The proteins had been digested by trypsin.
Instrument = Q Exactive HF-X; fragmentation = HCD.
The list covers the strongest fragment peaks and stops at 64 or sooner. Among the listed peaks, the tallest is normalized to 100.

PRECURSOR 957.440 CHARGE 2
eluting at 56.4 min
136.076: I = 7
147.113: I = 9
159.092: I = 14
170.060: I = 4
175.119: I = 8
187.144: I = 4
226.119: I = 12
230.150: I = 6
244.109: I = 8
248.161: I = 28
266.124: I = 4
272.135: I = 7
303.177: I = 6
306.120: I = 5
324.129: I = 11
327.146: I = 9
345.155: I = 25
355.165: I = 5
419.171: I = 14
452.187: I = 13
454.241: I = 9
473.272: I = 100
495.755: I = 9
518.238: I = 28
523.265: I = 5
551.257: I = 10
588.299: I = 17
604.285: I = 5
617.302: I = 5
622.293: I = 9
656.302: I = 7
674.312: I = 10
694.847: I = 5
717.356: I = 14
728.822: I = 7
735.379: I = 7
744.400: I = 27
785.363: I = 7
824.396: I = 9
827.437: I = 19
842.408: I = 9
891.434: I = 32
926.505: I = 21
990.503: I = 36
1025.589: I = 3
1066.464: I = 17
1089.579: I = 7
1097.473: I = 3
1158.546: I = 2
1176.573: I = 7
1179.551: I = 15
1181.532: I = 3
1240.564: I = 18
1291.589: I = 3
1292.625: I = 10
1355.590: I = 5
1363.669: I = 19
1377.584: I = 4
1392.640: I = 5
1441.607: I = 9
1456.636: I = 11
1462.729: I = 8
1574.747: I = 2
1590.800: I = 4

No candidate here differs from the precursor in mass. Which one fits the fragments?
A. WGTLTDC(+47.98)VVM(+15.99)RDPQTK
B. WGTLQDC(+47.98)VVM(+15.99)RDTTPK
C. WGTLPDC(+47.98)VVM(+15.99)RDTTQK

A, that is, WGTLTDC(+47.98)VVM(+15.99)RDPQTK.

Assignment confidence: 0.90
Ion assignments: [(147.113, "y1"), (159.092, "imm. W"), (226.119, "PQ internal"), (230.150, "y2-18"), (244.109, "b2"), (248.161, "y2"), (272.135, "RD internal"), (327.146, "b3-18"), (345.155, "b3"), (419.171, "M(+15.99)RD internal"), (473.272, "y4"), (495.755, "y8(2+)"), (518.238, "VM(+15.99)RD internal"), (588.299, "y5"), (656.302, "b6-18"), (674.312, "b6"), (728.822, "y12(2+)"), (744.400, "y6"), (785.363, "y13(2+)"), (827.437, "y7-64"), (891.434, "y7"), (926.505, "y8-64"), (990.503, "y8"), (1089.579, "y9"), (1176.573, "y10-64"), (1240.564, "y10"), (1291.589, "y11-64"), (1355.590, "y11"), (1392.640, "y12-64"), (1441.607, "b12"), (1456.636, "y12")]